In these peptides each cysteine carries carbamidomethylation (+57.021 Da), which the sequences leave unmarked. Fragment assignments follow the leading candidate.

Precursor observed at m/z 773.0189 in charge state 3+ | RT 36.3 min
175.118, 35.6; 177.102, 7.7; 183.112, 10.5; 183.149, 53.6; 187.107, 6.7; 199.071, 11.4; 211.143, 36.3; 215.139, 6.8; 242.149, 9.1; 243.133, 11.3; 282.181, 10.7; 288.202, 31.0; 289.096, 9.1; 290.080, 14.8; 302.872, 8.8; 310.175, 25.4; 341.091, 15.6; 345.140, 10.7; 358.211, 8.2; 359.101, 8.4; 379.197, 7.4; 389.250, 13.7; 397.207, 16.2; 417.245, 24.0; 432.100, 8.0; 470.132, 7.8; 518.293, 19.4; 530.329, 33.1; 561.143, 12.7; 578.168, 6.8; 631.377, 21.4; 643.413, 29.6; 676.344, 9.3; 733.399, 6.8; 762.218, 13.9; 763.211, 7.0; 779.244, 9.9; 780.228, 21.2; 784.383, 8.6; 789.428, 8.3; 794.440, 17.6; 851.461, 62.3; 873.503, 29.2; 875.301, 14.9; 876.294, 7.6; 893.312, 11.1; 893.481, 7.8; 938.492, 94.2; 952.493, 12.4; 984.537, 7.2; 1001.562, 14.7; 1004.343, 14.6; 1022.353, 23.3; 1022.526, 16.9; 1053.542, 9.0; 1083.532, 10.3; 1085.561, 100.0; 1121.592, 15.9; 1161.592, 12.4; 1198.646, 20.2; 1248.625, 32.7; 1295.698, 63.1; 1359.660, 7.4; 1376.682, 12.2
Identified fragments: 175.12 [y1], 288.20 [y2], 389.25 [y3], 518.29 [y4], 631.38 [y5], 794.44 [y6], 851.46 [y7], 938.49 [y8], 1085.56 [y9], 1198.65 [y10], 1295.70 [y11], 289.10 [b2], 578.17 [b4], 780.23 [b6], 893.31 [b7], 1022.35 [b8], 432.10 [b3-17], 561.14 [b4-17], 762.22 [b6-18], 875.30 [b7-18], 1004.34 [b8-18], 183.15 [internal PL-28], 211.14 [internal PL], 215.14 [internal TL], 243.13 [internal LE], 290.08 [internal CE], 358.21 [internal PLF]
Interpretation: QCCESN[+0.9840]LEPLFSGYIETLR [good]
Modifications: deamidation on N6 | Molecular formula: C99H153N25O35S2 | Mass error: -2.3 ppm | Backbone bonds with an ion: 15 of 18 | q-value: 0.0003 | Neutral mass: 2316.035 Da | Order taken from the database: Q1-C2, C3-E4, S5-N6

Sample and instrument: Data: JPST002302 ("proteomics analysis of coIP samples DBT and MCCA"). Source species: Mus musculus. Experimental condition: treatment: anti-MCCA antibody pull-down. The proteins underwent trypsin digestion. Instrument: Q Exactive (fragmentation by HCD).